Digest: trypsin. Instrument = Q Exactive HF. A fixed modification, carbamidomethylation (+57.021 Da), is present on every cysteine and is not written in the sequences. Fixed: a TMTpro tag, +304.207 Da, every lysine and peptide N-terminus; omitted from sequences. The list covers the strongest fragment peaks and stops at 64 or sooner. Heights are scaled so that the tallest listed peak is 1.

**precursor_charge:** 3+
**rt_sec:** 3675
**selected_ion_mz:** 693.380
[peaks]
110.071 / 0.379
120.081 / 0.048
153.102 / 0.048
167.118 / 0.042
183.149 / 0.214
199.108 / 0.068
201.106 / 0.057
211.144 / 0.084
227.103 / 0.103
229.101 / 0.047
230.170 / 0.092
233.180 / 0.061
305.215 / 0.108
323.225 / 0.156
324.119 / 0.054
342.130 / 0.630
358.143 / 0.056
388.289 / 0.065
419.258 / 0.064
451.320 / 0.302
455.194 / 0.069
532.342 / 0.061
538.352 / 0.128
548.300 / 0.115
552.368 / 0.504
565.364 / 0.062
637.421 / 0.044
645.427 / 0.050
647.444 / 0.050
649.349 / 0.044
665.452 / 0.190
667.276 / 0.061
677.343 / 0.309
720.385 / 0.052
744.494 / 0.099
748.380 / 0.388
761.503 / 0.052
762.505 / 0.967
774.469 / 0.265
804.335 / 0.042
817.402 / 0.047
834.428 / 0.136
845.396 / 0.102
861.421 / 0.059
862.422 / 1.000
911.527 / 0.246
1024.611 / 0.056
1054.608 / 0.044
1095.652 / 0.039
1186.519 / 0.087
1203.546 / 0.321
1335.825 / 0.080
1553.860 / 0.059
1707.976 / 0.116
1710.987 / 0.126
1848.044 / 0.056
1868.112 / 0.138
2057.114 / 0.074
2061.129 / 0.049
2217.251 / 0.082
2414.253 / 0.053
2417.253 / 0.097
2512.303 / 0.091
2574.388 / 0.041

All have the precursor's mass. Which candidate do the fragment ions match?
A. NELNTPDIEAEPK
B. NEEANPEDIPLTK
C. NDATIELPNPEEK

Choice B, NEEANPEDIPLTK. The matched b and y ions number 3 for A, 10 for B and 2 for C.

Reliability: confident
Peak labels: 183.149: int. IP-CO, 199.108: int. PE-CO, 211.144: int. IP, 227.103: int. PE, 305.215: cleaved tag, 324.119: int. PED-H2O, 342.130: int. PED, 419.258: b1, 451.320: y1, 548.300: b2, 552.368: y2, 647.444: y3-H2O, 649.349: a3, 665.452: y3, 677.343: b3, 720.385: a4, 744.494: y4-H2O, 748.380: b4, 762.505: y4, 834.428: a5, 845.396: b5-NH3, 862.422: b5, 1186.519: b8-NH3, 1203.546: b8